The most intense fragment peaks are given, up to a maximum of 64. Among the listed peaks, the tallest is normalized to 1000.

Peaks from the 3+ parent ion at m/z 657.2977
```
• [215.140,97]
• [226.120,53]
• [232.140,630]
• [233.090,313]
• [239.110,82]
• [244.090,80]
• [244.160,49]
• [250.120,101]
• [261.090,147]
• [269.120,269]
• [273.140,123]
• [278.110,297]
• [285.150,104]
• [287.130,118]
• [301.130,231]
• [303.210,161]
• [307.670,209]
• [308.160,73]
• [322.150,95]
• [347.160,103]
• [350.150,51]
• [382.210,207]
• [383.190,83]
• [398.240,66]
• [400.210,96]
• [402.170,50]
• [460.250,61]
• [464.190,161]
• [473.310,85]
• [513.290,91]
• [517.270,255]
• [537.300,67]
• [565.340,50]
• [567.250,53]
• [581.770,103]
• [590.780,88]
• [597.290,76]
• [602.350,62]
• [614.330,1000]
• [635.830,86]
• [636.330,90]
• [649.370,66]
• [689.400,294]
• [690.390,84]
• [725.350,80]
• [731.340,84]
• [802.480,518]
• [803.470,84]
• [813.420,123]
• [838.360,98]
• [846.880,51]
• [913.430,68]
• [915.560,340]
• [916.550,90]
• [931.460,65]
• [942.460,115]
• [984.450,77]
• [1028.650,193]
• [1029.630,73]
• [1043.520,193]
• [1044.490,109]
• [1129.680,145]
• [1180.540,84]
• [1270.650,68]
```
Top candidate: YNWYYHTEAQPGLDGR
Chance of being right: 0.99
Could also be: none
Monoisotopic mass: 1968.8755 Da; Share of listed intensity explained: 39%; Taxon: Rattus norvegicus; Precursor neutral mass: 1968.871 Da
Identified fragments:
```
• [215.140,97] <unknown>
• [226.120,53] <unknown>
• [232.140,630] <y2+>
• [233.090,313] <unknown>
• [239.110,82] <unknown>
• [244.090,80] <unknown>
• [244.160,49] <unknown>
• [250.120,101] <a2+>
• [261.090,147] <b2-NH3+>
• [269.120,269] <unknown>
• [273.140,123] <unknown>
• [278.110,297] <b2+>
• [285.150,104] <unknown>
• [287.130,118] <unknown>
• [301.130,231] <unknown>
• [303.210,161] <unknown>
• [307.670,209] <y6++>
• [308.160,73] <unknown>
• [322.150,95] <unknown>
• [347.160,103] <unknown>
• [350.150,51] <unknown>
• [382.210,207] <unknown>
• [383.190,83] <PGLD internal>
• [398.240,66] <unknown>
• [400.210,96] <unknown>
• [402.170,50] <unknown>
• [460.250,61] <y4+>
• [464.190,161] <b3+>
• [473.310,85] <unknown>
• [513.290,91] <unknown>
• [517.270,255] <y5+>
• [537.300,67] <unknown>
• [565.340,50] <unknown>
• [567.250,53] <unknown>
• [581.770,103] <unknown>
• [590.780,88] <y11++>
• [597.290,76] <y6-NH3+>
• [602.350,62] <unknown>
• [614.330,1000] <y6+>
• [635.830,86] <unknown>
• [636.330,90] <unknown>
• [649.370,66] <unknown>
• [689.400,294] <unknown>
• [690.390,84] <unknown>
• [725.350,80] <y7-NH3+>
• [731.340,84] <unknown>
• [802.480,518] <unknown>
• [803.470,84] <unknown>
• [813.420,123] <y8+>
• [838.360,98] <unknown>
• [846.880,51] <y14++>
• [913.430,68] <unknown>
• [915.560,340] <unknown>
• [916.550,90] <unknown>
• [931.460,65] <unknown>
• [942.460,115] <y9+>
• [984.450,77] <unknown>
• [1028.650,193] <unknown>
• [1029.630,73] <unknown>
• [1043.520,193] <y10+>
• [1044.490,109] <unknown>
• [1129.680,145] <unknown>
• [1180.540,84] <unknown>
• [1270.650,68] <unknown>
```

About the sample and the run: The biological source of the sample is Rattus norvegicus. The enzyme used for digestion was trypsin. Acquisition instrument: Q Exactive HF-X.